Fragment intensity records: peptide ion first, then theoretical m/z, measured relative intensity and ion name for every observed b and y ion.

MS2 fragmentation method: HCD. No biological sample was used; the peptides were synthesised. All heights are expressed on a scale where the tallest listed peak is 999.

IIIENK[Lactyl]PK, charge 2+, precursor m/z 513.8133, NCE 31
[
800.451 999 = y6
227.175 410 = b2
687.367 257 = y5
244.166 184 = y2
558.325 183 = y4
147.113 182 = y1
913.535 125 = y7
444.282 65 = y3
400.729 35 = y6 2+
340.259 20 = b3
457.271 17 = y7 2+
469.302 11 = b4
344.187 6 = y5 2+
]

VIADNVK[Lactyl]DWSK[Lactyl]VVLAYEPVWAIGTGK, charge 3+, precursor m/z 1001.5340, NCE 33
[
928.525 999 = y9
1220.631 621 = y11
362.203 450 = y4
1113.557 428 = b9
1291.668 411 = y12
732.404 392 = y7
546.325 355 = y6
475.287 339 = y5
213.160 300 = b2
1057.568 299 = y10
1200.589 252 = b10
927.478 239 = b8
181.605 214 = y4 2+
612.335 180 = b6
1400.706 179 = b11
1404.752 166 = y13
812.451 142 = b7
750.391 130 = b12 2+
284.197 119 = b3
1499.774 107 = b12
204.134 100 = y2
513.267 92 = b5
1503.821 92 = y14
305.182 80 = y3
700.856 75 = b11 2+
464.766 59 = y9 2+
147.113 57 = y1
799.925 56 = b13 2+
399.224 44 = b4
831.472 36 = y8
1086.565 36 = b18 2+
]

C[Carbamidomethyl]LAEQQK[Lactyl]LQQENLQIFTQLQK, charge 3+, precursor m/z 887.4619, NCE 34
[
764.430 999 = y6
147.113 763 = y1
877.514 628 = y7
1005.573 529 = y8
617.362 505 = y5
1232.700 448 = y10
388.255 420 = y3
275.171 403 = y2
1361.742 275 = y11
516.314 203 = y4
]

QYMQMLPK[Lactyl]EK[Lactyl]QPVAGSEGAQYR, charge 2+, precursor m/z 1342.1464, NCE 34
[
1134.554 999 = y11
1888.940 860 = y16
423.170 373 = b3
938.433 346 = y9
1591.771 179 = y14
867.396 166 = y8
1462.729 150 = y13
1262.612 150 = y12
594.299 141 = y5
551.228 138 = b4
175.119 130 = y1
292.129 115 = b2
682.269 85 = b5
1037.501 67 = y10
723.342 59 = y6
]